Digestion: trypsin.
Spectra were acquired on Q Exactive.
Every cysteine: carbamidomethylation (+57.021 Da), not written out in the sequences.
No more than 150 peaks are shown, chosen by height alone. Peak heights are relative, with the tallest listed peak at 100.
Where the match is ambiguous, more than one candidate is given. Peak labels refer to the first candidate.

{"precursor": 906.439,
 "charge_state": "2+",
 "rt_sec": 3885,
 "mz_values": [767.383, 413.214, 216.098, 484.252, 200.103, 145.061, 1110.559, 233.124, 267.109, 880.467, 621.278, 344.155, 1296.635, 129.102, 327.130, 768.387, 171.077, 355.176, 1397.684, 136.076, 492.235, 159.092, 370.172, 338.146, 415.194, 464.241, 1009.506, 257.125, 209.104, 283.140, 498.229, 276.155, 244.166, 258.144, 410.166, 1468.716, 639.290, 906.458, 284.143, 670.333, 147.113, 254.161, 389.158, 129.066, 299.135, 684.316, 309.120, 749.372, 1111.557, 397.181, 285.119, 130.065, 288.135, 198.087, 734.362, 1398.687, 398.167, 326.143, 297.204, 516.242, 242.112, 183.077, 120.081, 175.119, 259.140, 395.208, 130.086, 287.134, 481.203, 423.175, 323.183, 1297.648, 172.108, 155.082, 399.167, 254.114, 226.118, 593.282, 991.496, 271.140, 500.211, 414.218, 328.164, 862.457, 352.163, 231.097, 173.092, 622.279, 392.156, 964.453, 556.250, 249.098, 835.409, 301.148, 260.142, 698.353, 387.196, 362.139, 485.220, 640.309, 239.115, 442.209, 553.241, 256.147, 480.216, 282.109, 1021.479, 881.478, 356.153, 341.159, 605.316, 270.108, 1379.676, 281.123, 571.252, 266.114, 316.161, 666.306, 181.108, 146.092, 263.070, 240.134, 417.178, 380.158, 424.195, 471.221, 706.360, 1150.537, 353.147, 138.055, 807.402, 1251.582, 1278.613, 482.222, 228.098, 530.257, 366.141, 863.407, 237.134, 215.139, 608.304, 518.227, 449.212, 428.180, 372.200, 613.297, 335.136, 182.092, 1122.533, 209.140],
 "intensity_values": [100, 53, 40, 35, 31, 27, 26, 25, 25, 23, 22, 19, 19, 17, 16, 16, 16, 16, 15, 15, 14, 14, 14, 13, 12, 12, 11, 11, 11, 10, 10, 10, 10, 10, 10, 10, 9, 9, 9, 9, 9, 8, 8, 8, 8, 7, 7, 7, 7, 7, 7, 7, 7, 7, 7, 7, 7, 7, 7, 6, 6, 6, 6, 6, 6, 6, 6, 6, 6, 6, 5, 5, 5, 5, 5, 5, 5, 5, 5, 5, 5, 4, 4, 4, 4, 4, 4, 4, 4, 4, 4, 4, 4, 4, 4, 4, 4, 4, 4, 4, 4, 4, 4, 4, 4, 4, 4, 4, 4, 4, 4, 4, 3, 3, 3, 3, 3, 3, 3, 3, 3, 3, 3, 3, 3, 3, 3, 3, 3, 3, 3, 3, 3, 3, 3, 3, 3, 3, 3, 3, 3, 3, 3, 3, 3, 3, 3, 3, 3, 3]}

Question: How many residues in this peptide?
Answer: Length: 16 residues.

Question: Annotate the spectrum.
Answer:
147.113: y1
276.155: y2
413.214: y3
484.252: y4
670.333: y5
767.383: y6
880.467: y7
1009.506: y8
1110.559: y9
1296.635: y10
1397.684: y11
1468.716: y12
145.061: b2
216.098: b3
344.155: b4
415.194: b5
516.242: b6
129.102: y1-H2O
130.086: y1-NH3
258.144: y2-H2O
395.208: y3-H2O
749.372: y6-H2O
862.457: y7-H2O
991.496: y8-H2O
640.309: y10-NH3++
1379.676: y11-H2O
198.087: b3-H2O
326.143: b4-H2O
327.130: b4-NH3
397.181: b5-H2O
398.167: b5-NH3
498.229: b6-H2O
684.316: b7-H2O
316.161: a4
387.196: a5
129.066: internal GA
155.082: internal AT-H2O
172.108: internal AQ-CO
173.092: internal AT
181.108: internal AH-CO
200.103: internal AQ
209.104: internal AH
231.097: internal TE
239.115: internal HE-CO
249.098: internal HE-H2O
257.125: internal GAQ
260.142: internal TW-CO
267.109: internal HE
271.140: internal AQA
283.140: internal QAT-H2O
288.135: internal TW
301.148: internal QAT
328.164: internal GAQA
338.146: internal AHE
355.176: internal PWA
399.167: internal WTE-H2O
417.178: internal WTE
492.235: internal PWAH
518.227: internal TWTE
530.257: internal WTEL
621.278: internal PWAHE
159.092: imm. W
414.218: y3 iso1
622.279: internal PWAHE iso1
768.387: y6 iso1
881.478: y7 iso1
1111.557: y9 iso1
1297.648: y10 iso1
1398.687: y11 iso1

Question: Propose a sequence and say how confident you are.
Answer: SGAQATWTELPWAHEK - 99%